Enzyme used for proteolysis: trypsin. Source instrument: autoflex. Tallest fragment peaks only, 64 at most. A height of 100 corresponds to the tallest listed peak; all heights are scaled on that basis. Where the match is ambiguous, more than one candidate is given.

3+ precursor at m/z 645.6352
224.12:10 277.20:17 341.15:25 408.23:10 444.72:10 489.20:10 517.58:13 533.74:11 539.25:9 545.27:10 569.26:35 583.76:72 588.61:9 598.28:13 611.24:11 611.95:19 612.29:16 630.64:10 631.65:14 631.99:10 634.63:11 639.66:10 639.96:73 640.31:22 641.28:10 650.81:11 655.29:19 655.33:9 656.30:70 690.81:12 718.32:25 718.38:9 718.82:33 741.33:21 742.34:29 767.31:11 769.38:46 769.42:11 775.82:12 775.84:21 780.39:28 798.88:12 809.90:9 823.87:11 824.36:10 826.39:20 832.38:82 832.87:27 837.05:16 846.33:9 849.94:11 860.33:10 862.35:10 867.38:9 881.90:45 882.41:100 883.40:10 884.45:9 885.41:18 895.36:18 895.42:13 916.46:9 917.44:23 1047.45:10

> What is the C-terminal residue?
H (histidine).

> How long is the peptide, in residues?
Length: 17 residues.

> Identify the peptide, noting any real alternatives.
1) TAVIDHHNYDISDLGQH [secure]

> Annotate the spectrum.
832.38 y(14)++, 639.96 precursor-NH3+++, 583.76 b(10)++, 656.30 y(6), 769.38 y(7), 881.90 y(15)++, 569.26 y(5), 718.82 y(12)++ 13C, 341.15 y(3), 718.32 y(12)++, 917.44 y(16)++, 640.31 b(11)++, 775.84 y(13)++, 741.33 b(13)++, 826.39 b(15)++, 611.95 y(16)+++, 767.31 y(13)-NH3++, 823.87 y(14)-NH3++, 444.72 b(8)++, 641.28 y(11)-NH3++, 867.38 y(8)-NH3